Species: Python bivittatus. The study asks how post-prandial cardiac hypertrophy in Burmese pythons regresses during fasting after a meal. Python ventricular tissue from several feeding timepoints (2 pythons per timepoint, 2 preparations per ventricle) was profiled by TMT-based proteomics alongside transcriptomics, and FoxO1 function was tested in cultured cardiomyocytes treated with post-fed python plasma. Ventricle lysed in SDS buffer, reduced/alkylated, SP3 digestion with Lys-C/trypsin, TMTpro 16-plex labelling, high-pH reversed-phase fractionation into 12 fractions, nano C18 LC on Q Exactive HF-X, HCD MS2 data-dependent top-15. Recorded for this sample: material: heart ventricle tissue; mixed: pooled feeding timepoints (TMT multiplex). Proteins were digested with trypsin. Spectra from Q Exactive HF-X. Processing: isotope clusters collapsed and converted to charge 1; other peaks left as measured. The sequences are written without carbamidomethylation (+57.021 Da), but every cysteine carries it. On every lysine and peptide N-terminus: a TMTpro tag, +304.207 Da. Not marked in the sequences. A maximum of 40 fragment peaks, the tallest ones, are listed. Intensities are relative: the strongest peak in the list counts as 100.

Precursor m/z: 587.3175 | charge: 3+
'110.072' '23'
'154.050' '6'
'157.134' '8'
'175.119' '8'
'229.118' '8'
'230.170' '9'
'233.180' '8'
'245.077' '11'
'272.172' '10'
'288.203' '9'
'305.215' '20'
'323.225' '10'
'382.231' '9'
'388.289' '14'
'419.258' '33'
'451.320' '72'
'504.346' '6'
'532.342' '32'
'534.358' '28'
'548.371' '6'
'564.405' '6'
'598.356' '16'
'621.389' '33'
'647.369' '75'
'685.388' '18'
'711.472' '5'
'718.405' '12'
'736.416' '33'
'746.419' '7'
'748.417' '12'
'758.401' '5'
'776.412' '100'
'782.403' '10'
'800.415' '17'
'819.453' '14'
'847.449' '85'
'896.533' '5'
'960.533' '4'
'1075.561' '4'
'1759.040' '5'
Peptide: NLDEAIDSM(+15.99)K
Match probability: 0.99
Modifications: oxidation on M9; Precursor error: -0.7 ppm; Share of listed intensity explained: 80%; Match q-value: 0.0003; Species: Python bivittatus; Neutral mass: 1758.931 Da; Order taken from the database: none
What each peak is:
'110.072' '23' (n/a)
'154.050' '6' (n/a)
'157.134' '8' (n/a)
'175.119' '8' (n/a)
'229.118' '8' (internal-LD)
'230.170' '9' (n/a)
'233.180' '8' (n/a)
'245.077' '11' (internal-DE)
'272.172' '10' (n/a)
'288.203' '9' (n/a)
'305.215' '20' (whole tag)
'323.225' '10' (n/a)
'382.231' '9' (n/a)
'388.289' '14' (n/a)
'419.258' '33' (b1)
'451.320' '72' (y1)
'504.346' '6' (a2)
'532.342' '32' (b2)
'534.358' '28' (y2-CH4SO)
'548.371' '6' (n/a)
'564.405' '6' (n/a)
'598.356' '16' (y2)
'621.389' '33' (y3-CH4SO)
'647.369' '75' (b3)
'685.388' '18' (y3)
'711.472' '5' (n/a)
'718.405' '12' (n/a)
'736.416' '33' (y4-CH4SO)
'746.419' '7' (n/a)
'748.417' '12' (a4)
'758.401' '5' (b4-H2O)
'776.412' '100' (b4)
'782.403' '10' (y4-H2O)
'800.415' '17' (y4)
'819.453' '14' (a5)
'847.449' '85' (b5)
'896.533' '5' (n/a)
'960.533' '4' (b6)
'1075.561' '4' (b7)
'1759.040' '5' (n/a)